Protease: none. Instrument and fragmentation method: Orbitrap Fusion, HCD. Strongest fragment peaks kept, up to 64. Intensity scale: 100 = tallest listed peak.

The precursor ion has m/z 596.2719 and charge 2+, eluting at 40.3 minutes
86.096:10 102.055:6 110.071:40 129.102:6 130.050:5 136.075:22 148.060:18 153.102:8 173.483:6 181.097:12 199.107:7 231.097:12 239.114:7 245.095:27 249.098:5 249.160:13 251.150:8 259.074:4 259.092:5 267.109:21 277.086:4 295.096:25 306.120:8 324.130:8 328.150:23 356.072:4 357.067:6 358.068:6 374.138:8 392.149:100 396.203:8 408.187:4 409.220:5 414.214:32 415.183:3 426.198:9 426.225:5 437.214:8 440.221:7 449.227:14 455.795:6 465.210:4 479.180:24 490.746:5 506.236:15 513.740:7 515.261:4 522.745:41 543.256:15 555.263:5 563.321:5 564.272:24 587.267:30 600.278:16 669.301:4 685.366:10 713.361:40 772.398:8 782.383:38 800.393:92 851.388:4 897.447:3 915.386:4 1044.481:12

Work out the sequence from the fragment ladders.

The neutral mass of the precursor (m/z 596.2719, 2+) is 1190.529 Da.

y series read C-terminus first; origin at water plus a proton (19.018):
y1 148.060: +129.042 = E
y2 295.096: +147.036 = M(+15.99)
y3 392.149: +97.053 = P
y4 479.180: +87.031 = S
y? 915.386: +436.206 = a gap of unknown composition
What remains between the final y ion and the whole peptide (MH+)? 276.15 = a gap that could be L/I + Y

b series | from N-terminus | start H+ (1.007):
b? 414.214: +413.207 = a gap of unknown composition
b? 543.256: +129.042 = E
b? 600.278: +57.022 = G
b? 713.361: +113.083 = L/I
b? 800.393: +87.032 = S
b? 897.447: +97.054 = P
b? 1044.481: +147.034 = M(+15.99)
Gap between the last b ion and the whole peptide (MH+, less water): 129.04 = E

Joining the ladders at b 414.214 and y 915.386: 137.06 = H

Reading, N- to C-terminus: <gap 276.15>HEGLSPM[Oxidation]E (unresolved stretches are given as masses). I and L are not distinguished.

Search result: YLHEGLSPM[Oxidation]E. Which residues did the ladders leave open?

- YL: calculated 276.147, observed 276.15
The whole peptide comes to 1190.528 Da, against 1190.529 measured.

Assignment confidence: near certain, 99%
Ions assigned: 148.06 is y1; 295.10 is y2; 392.15 is y3; 479.18 is y4; 915.39 is y8; 414.21 is b3; 543.26 is b4; 600.28 is b5; 713.36 is b6; 800.39 is b7; 897.45 is b8; 449.23 is b8++; 1044.48 is b9; 522.75 is b9++; 130.05 is y1-H2O; 231.10 is y2-CH4SO; 277.09 is y2-H2O; 328.15 is y3-CH4SO; 374.14 is y3-H2O; 415.18 is y4-CH4SO; 851.39 is y8-CH4SO; 396.20 is b3-H2O; 782.38 is b7-H2O; 440.22 is b8-H2O++; 513.74 is b9-H2O++; 249.16 is a2; 515.26 is a4; 685.37 is a6; 772.40 is a7; 564.27 is precursor-CH4SO++; 587.27 is precursor-H2O++; 239.11 is int HE-CO; 245.10 is int PM[Oxidation]; 249.10 is int HE-H2O; 251.15 is int LH; 267.11 is int HE; 306.12 is int HEG-H2O; 324.13 is int HEG; 437.21 is int LHEG; 86.10 is imm L/I; 102.06 is imm E; 110.07 is imm H; 136.08 is imm Y